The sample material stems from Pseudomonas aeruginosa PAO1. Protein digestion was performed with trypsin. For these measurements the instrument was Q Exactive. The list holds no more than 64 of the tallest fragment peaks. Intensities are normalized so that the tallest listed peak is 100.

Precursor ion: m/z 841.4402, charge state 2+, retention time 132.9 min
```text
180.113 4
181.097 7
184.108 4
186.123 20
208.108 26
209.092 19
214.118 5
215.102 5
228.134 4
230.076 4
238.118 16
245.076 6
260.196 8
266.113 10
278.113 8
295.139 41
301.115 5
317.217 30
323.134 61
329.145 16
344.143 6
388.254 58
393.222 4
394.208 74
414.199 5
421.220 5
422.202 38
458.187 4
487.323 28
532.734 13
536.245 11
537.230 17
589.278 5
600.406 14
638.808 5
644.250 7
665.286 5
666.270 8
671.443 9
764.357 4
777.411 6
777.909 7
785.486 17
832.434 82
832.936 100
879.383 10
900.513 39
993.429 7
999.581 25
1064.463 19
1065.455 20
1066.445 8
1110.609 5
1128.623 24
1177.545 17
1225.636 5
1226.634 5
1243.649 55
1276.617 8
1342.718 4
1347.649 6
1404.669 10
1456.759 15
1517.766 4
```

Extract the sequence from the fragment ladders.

Precursor at m/z 841.4402 and 2+, hence neutral mass 1680.866 Da.

y series from the C-terminal end, starting value H2O + H+ (19.018):
y2 260.196: +241.178 = a gap that may be K + L/I (this step gives no order)
y3 317.217: +57.021 = G
y4 388.254: +71.037 = A
y5 487.323: +99.069 = V
y6 600.406: +113.083 = L/I
y7 671.443: +71.037 = A
y8 785.486: +114.043 = N
y9 900.513: +115.027 = D
y10 999.581: +99.068 = V
y11 1128.623: +129.042 = E
y12 1243.649: +115.026 = D
y13 1342.718: +99.069 = V
y? 1456.759: +114.041 = perhaps N, or G + G
The gap from the last y ion to the whole peptide (MH+) is 225.11, which corresponds to a gap that may be P + Q (this step gives no order)

These steps get as far as (225.11 Da)(114.041 Da)VDEVDNALVAG(241.178 Da), leaving the gaps open. Read L as L or I.

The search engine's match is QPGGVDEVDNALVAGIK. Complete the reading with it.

The gap of 225.11 is QP, calculated 225.111.
The gap of 114.041 is GG, calculated 114.043.
The gap of 241.178 is IK, calculated 241.179.
Total: 1680.868 Da calculated, 1680.866 Da from the precursor.

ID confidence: 99%
Fragment ions:
  832.936 parent-H2O^2 isotope
  832.434 parent-H2O^2
  323.134 b4-NH3
  388.254 y4
  1243.649 y12
  900.513 y9
  422.202 b5-NH3
  317.217 y3
  487.323 y5
  208.108 b2-H2O
  999.581 y10
  1128.623 y11
  1065.455 b11-NH3
  209.092 b2-NH3
  1064.463 b11-H2O
  785.486 y8
  1177.545 b12-H2O
  537.230 b6-NH3
  329.145 internal VDN
  1456.759 y15
  600.406 y6
  536.245 b6-H2O
  1404.669 b15-H2O
  879.383 b9-H2O
  266.113 b3-NH3
  671.443 y7
  1276.617 b13-H2O
  666.270 b7-NH3
  260.196 y2
  777.909 y16^2 isotope
  993.429 b10-H2O
  1347.649 b14-H2O
  344.143 internal VDE
  245.076 internal DE
  777.411 y16^2
  1226.634 y12-H2O isotope
  1110.609 y11-H2O
  301.115 internal DNA
  214.118 internal GGV
  421.220 b5-H2O
  215.102 internal VD
  414.199 internal DNAL
  1225.636 y12-H2O
  665.286 b7-H2O
  230.076 internal DN
  458.187 internal EVDN
  1342.718 y13
  1517.766 b16-H2O
  228.134 internal VAG
  764.357 b8-H2O